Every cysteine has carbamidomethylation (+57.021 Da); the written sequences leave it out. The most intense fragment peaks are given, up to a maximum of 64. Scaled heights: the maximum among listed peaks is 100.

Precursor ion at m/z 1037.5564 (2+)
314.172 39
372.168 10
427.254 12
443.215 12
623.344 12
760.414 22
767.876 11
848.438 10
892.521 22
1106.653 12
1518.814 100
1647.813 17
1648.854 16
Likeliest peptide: ALELEPDAETLGVLTALYR - 90%
Modifications: none | Monoisotopic mass: 2073.0994 Da | Share of listed intensity explained: 67% | Backbone bonds with an ion: 6 of 18 | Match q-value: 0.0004 | Precursor neutral mass: 2073.098 Da | Residues whose order the peaks leave open: A1-E3, P6-E9, T10-L11, G12-L14, T15-R19
Identified fragments:
- 1518.814: y(14)
- 314.172: b(3)
- 892.521: y(8)
- 1106.653: y(10)
- 623.344: y(5)
- 427.254: b(4)

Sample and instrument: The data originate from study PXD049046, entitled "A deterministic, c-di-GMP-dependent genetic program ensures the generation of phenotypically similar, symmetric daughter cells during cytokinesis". The sample under study is from Myxococcus xanthus. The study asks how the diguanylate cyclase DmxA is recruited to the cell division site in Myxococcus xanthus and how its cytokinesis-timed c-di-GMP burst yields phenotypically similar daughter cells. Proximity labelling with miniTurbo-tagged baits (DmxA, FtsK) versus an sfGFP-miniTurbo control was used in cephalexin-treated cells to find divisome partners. Protein cleavage by trypsin. Fragment spectra were generated by HCD and measured on Orbitrap Exploris 480.